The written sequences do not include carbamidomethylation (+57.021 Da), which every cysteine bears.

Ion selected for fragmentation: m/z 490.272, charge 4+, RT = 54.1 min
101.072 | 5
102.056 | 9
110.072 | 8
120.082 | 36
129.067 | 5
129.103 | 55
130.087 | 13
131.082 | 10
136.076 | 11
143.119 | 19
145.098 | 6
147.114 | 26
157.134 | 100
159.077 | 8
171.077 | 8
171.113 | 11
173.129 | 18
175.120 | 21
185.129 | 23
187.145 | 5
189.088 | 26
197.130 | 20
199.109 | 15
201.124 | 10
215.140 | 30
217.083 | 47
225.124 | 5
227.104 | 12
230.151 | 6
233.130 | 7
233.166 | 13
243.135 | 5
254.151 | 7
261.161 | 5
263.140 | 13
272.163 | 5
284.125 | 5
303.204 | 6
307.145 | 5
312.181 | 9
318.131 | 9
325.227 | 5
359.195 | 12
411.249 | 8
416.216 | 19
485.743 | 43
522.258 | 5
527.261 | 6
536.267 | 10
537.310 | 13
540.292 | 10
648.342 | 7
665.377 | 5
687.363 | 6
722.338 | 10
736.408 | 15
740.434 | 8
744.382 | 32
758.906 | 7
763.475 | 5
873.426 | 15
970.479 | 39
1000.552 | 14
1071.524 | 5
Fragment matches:
147.114,y1
416.216,y4
740.434,y7
1000.552,y9
758.906,y14++
159.077,b2
272.163,b3
129.103,y1-H2O
130.087,y1-NH3
254.151,b3-H2O
131.082,a2
136.076,imm(Y)
ID: ASLGLTADTKPYPVKPGDK
Assignment confidence: 0.90
Mods: none
Monoisotopic mass: 1957.0520 Da
Cleavages seen: 7 of 18
Protein: Rho GDP-dissociation inhibitor (RDI1, Q5AND4)
Observed mass: 1957.059 Da
Residues whose order the peaks leave open: A1-S2, G4-L5, T6-K10, P11-Y12, P13-K15, P16-D18

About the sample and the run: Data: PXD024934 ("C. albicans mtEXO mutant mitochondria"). Taxon: Candida albicans. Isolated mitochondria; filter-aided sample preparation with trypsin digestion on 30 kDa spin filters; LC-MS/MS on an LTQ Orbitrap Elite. Experimental condition: material: isolated mitochondria; extract: FASP trypsin digest. Proteins were digested with trypsin. Spectra from LTQ Orbitrap Elite, fragmentation method HCD.